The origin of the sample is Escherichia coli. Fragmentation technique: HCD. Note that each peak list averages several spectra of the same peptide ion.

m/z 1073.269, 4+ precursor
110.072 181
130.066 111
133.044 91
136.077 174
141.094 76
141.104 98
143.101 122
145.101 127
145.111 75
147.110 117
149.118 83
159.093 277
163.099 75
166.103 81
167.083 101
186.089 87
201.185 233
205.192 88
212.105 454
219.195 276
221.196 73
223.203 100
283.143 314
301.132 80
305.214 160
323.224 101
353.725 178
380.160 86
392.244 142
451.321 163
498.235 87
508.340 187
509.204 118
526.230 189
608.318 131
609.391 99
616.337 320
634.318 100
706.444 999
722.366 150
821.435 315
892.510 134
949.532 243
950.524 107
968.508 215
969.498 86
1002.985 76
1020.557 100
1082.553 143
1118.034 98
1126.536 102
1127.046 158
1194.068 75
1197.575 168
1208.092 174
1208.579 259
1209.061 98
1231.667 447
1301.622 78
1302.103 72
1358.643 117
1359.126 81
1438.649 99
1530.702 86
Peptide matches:
1. (itraq8)-SSEGGVFNN(deam)AAQVWNHTFYWNC(cam)LAPNAGGEPTGK(itraq8), 50%
2. (itraq8)-SSEGGVFNNAAQVWN(deam)HTFYWNC(cam)LAPNAGGEPTGK(itraq8), 35%
3. (itraq8)-SSEGGVFNNAAQVWNHTFYWN(deam)C(cam)LAPNAGGEPTGK(itraq8), 10%
Taxon: Escherichia coli
Annotation, taking the likeliest candidate: 706.444 -> y4; 212.105 -> internal-PN; 1231.667 -> y10; 616.337 -> y10^2; 821.435 -> b6; 283.143 -> internal-APN; 159.093 -> W immonium; 949.532 -> y7; 968.508 -> b7; 526.230 -> internal-PNAGGE; 508.340 -> y2; 110.072 -> H immonium; 353.725 -> y4^2; 136.077 -> Y immonium; 1197.575 -> b9; 451.321 -> y1; 305.214 -> tag ion; 1127.046 -> b18^2 isotope; 722.366 -> b5; 1082.553 -> b8; 392.244 -> b1; 892.510 -> y6; 608.318 -> b3; 950.524 -> y7 isotope; 1126.536 -> b18^2; 609.391 -> y3; 1118.034 -> b18-17^2; 133.044 -> C(cam) immonium; 186.089 -> internal-NA; 969.498 -> b7 isotope; 301.132 -> internal-WN